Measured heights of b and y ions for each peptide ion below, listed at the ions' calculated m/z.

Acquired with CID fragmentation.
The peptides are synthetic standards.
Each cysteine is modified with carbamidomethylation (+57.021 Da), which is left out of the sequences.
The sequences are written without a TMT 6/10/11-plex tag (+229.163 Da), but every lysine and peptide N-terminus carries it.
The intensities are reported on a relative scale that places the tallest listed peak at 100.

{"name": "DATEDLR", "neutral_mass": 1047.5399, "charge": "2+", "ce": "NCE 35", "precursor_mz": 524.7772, "masses": [175.119, 288.203, 345.197, 403.230, 416.234, 646.325, 704.357, 761.352, 874.436], "heights": [4, 83, 2, 2, 1, 3, 2, 100, 2], "label": ["y1", "y2", "b1", "y3", "b2", "b4", "y6", "b5", "b6"]}

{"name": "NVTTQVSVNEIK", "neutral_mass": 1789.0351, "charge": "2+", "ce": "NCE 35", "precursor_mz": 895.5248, "masses": [344.213, 376.276, 443.282, 489.360, 544.329, 573.340, 618.402, 645.377, 732.445, 773.435, 831.514, 872.504, 918.546, 959.536, 1017.614, 1058.604, 1145.673, 1172.647, 1246.720, 1301.690, 1347.768, 1414.774, 1446.837], "heights": [45, 58, 49, 51, 35, 2, 31, 27, 62, 79, 38, 73, 100, 49, 61, 31, 21, 20, 47, 41, 55, 34, 17], "label": ["b1", "y1", "b2", "y2", "b3", "y8++", "y3", "b4", "y4", "b5", "y5", "b6", "y6", "b7", "y7", "b8", "y8", "b9", "y9", "b10", "y10", "b11", "y11"]}

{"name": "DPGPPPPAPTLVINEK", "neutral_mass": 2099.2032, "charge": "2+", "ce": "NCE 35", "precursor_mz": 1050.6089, "masses": [345.197, 376.276, 442.250, 499.271, 505.318, 571.853, 596.324, 619.361, 693.377, 704.424, 732.445, 752.950, 790.430, 801.477, 829.988, 831.514, 878.514, 887.482, 944.598, 958.520, 1142.698, 1156.620, 1213.735, 1269.704, 1310.788, 1368.772, 1407.841, 1481.857, 1504.894, 1595.899, 1601.946, 1658.968, 1724.942, 1756.021], "heights": [26, 11, 4, 14, 5, 3, 12, 13, 8, 42, 14, 31, 3, 100, 6, 11, 54, 1, 4, 24, 42, 2, 5, 5, 17, 10, 38, 9, 34, 2, 27, 4, 6, 53], "label": ["b1", "y1", "b2", "b3", "y2", "y8++", "b4", "y3", "b5", "y11++", "y4", "y12++", "b6", "y13++", "y14++", "y5", "y15++", "b7", "y6", "b8", "y8", "b10", "y9", "b11", "y10", "b12", "y11", "b13", "y12", "b14", "y13", "y14", "b15", "y15"]}

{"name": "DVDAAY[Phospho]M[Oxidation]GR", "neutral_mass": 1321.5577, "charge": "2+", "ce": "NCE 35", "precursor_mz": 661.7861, "masses": [345.197, 444.266, 559.292, 622.206, 630.330, 701.367, 764.280, 879.307, 978.375], "heights": [2, 1, 11, 8, 100, 2, 6, 1, 2], "label": ["b1", "b2", "b3", "y4", "b4", "b5", "y6", "y7", "y8"]}

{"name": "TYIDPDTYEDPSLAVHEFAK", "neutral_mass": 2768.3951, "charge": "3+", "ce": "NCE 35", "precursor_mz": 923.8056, "masses": [331.218, 376.276, 430.745, 447.313, 480.279, 494.281, 515.798, 572.340, 594.381, 607.365, 722.392, 723.424, 786.417, 860.483, 867.949, 934.472, 959.551, 975.986, 1023.997, 1024.512, 1030.588, 1035.520, 1082.026, 1088.518, 1138.568, 1143.672, 1162.052, 1197.571, 1198.583, 1220.099, 1230.704, 1327.625, 1442.652, 1571.827, 1626.737, 1739.821, 1810.858, 1909.927], "heights": [3, 11, 17, 15, 6, 3, 2, 4, 43, 9, 100, 67, 3, 64, 4, 10, 25, 2, 8, 69, 16, 15, 4, 19, 4, 3, 10, 6, 7, 4, 3, 26, 66, 1, 1, 2, 2, 4], "label": ["b1", "y1", "y5++", "y2", "y6++", "b2", "y7++", "y8++", "y3", "b3", "b4", "y4", "y12++", "y5", "y13++", "b6", "y6", "y15++", "b16++", "y16++", "y7", "b7", "y17++", "b17++", "y18++", "y8", "b18++", "b19++", "b8", "y19++", "y9", "b9", "b10", "y12", "b12", "b13", "b14", "b15"]}

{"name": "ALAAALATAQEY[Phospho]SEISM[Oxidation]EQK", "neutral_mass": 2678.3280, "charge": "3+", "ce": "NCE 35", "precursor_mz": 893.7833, "masses": [301.207, 376.276, 414.291, 434.226, 485.328, 490.768, 504.334, 555.289, 556.366, 598.805, 627.403, 633.377, 720.320, 740.487, 780.412, 784.841, 811.524, 848.871, 867.444, 884.389, 912.572, 934.913, 970.432, 980.528, 983.609, 1026.974, 1062.492, 1098.011, 1109.571, 1111.667, 1133.529, 1190.071, 1196.603, 1240.710, 1439.633, 1483.740, 1568.675, 1699.814, 1812.898], "heights": [3, 40, 5, 2, 6, 4, 17, 4, 6, 3, 14, 19, 2, 21, 19, 4, 30, 14, 100, 3, 16, 7, 5, 12, 11, 3, 2, 2, 7, 18, 1, 1, 13, 8, 5, 5, 1, 1, 3], "label": ["b1", "y1", "b2", "y5++", "b3", "y6++", "y2", "y7++", "b4", "y8++", "b5", "y3", "y9++", "b6", "y4", "y10++", "b7", "y11++", "y5", "y12++", "b8", "y13++", "y14++", "y6", "b9", "y15++", "y16++", "y17++", "y7", "b10", "y18++", "y19++", "y8", "b11", "y9", "b12", "y10", "b14", "b15"]}

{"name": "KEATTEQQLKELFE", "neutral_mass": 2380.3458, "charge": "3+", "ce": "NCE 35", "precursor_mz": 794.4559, "masses": [295.129, 358.739, 394.258, 444.781, 495.305, 537.255, 559.827, 568.332, 587.428, 623.856, 632.361, 687.885, 696.882, 716.471, 744.427, 747.406, 888.555, 894.513, 923.056, 987.577, 989.603, 1007.597, 1044.119, 1117.654, 1118.646, 1135.656, 1246.704, 1263.715], "heights": [2, 3, 2, 3, 3, 1, 8, 3, 2, 12, 6, 29, 100, 4, 15, 3, 2, 10, 14, 10, 2, 8, 11, 7, 12, 4, 2, 1], "label": ["y2", "b2++", "b3++", "b4++", "b5++", "y4", "b6++", "y7++", "b1", "b7++", "y8++", "b8++", "y9++", "b2", "b9++", "y10++", "b4", "y5", "b10++", "b11++", "b5", "y6", "b12++", "b13++", "b6", "y7", "b7", "y8"]}

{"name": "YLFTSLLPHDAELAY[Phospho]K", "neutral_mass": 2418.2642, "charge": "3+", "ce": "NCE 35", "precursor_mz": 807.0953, "masses": [345.675, 376.276, 393.234, 402.217, 502.257, 506.318, 559.770, 619.305, 628.300, 651.376, 653.386, 676.826, 690.343, 708.890, 733.368, 744.408, 754.434, 789.910, 808.930, 833.426, 841.466, 865.472, 883.950, 900.990, 932.469, 954.550, 957.484, 1003.506, 1014.026, 1022.505, 1067.634, 1118.533, 1164.687, 1255.592, 1301.745, 1352.645], "heights": [2, 33, 4, 2, 3, 8, 3, 29, 11, 9, 10, 100, 37, 27, 17, 37, 13, 60, 4, 3, 13, 39, 7, 13, 7, 28, 7, 18, 6, 14, 81, 15, 1, 5, 1, 11], "label": ["y3++", "y1", "b1", "y4++", "y6++", "b2", "y7++", "y2", "y8++", "b9++", "b3", "y9++", "y3", "b10++", "y10++", "b11++", "b4", "y11++", "b12++", "y12++", "b5", "b13++", "y13++", "b14++", "y5", "b6", "y14++", "y6", "y15++", "b15++", "b7", "y7", "b8", "y8", "b9", "y9"]}

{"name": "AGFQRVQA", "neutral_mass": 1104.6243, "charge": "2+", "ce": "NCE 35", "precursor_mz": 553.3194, "masses": [218.114, 301.207, 317.182, 358.229, 374.709, 395.232, 403.219, 444.766, 473.283, 505.297, 508.796, 601.342, 633.356, 748.410, 789.457, 805.432, 888.525], "heights": [5, 20, 14, 19, 2, 100, 1, 22, 11, 71, 70, 11, 37, 16, 6, 59, 5], "label": ["y2", "b1", "y3", "b2", "y6++", "b5++", "y7++", "b6++", "y4", "b3", "b7++", "y5", "b4", "y6", "b5", "y7", "b6"]}